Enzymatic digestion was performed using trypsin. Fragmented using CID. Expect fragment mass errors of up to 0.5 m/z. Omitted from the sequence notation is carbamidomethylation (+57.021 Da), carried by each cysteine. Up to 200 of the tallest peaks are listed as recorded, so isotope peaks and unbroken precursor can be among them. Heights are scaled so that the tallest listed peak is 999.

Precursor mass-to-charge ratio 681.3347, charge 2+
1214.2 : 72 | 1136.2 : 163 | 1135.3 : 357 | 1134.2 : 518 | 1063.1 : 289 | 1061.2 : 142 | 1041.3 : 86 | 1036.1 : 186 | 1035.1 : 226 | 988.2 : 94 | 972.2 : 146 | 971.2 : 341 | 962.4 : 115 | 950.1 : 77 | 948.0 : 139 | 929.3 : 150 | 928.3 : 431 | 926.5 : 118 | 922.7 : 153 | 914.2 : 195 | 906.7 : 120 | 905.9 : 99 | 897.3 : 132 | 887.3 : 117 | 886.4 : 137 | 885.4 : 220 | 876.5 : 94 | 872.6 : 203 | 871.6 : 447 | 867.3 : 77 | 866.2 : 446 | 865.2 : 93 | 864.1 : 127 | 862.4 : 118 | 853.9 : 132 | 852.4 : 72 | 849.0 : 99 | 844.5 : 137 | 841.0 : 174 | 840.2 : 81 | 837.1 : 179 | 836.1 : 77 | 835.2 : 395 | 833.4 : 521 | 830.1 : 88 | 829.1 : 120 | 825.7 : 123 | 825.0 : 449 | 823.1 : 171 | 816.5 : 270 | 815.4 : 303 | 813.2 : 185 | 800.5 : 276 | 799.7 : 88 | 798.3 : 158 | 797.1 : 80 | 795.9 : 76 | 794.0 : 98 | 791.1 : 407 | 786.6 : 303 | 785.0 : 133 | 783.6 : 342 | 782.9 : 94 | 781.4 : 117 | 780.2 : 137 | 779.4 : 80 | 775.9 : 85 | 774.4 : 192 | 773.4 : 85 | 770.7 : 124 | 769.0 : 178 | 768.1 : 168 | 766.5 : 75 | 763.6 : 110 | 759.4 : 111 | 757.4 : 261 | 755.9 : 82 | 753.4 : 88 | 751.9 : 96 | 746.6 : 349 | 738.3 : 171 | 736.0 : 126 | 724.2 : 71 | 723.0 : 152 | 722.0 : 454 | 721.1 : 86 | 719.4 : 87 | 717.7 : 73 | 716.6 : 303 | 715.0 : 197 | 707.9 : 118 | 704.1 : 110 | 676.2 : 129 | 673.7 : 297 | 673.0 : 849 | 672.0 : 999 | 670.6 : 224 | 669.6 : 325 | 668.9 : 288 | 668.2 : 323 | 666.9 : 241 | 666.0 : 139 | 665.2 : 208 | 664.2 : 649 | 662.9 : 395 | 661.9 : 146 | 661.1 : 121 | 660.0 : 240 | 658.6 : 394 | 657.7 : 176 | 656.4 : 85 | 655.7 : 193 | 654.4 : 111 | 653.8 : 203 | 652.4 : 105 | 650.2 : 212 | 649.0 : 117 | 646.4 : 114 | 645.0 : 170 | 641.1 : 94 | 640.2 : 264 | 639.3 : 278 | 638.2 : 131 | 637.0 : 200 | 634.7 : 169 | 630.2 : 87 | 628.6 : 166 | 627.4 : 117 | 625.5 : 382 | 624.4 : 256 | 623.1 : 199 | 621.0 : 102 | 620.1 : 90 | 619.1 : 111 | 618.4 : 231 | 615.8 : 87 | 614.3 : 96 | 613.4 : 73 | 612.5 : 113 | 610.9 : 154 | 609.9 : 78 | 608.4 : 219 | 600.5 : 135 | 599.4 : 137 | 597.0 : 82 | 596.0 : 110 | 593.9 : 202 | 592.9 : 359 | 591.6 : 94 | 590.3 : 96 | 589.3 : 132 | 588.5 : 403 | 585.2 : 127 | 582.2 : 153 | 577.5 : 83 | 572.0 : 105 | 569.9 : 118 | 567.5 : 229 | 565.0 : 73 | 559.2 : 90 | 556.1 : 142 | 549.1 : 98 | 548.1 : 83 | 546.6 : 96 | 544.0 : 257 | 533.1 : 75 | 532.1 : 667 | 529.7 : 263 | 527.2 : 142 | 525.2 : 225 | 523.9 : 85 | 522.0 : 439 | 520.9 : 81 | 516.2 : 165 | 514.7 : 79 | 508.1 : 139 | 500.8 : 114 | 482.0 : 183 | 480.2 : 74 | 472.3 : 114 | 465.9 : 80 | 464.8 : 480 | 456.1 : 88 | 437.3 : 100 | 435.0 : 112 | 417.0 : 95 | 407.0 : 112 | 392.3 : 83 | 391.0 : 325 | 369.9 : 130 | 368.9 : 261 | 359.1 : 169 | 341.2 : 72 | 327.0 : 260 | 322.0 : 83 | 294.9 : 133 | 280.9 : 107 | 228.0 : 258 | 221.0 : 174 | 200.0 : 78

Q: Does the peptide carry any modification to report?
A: None.

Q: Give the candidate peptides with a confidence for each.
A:
- NIVEALEAMDEK (99%)

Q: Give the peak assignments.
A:
391.0,y3 +DEK
522.0,y4 +M
592.9,y5 +A
722.0,y6 +E
835.2,y7 +L
1035.1,y9 +EA
1134.2,y10 +V
327.0,b3 +NIV
769.0,b7
840.2,b8 +A
971.2,b9 +M
200.0,a2
672.0,precursor-H2O++
723.0,y6 isotope
836.1,y7 isotope
972.2,b9 isotope
1036.1,y9 isotope
1135.3,y10 isotope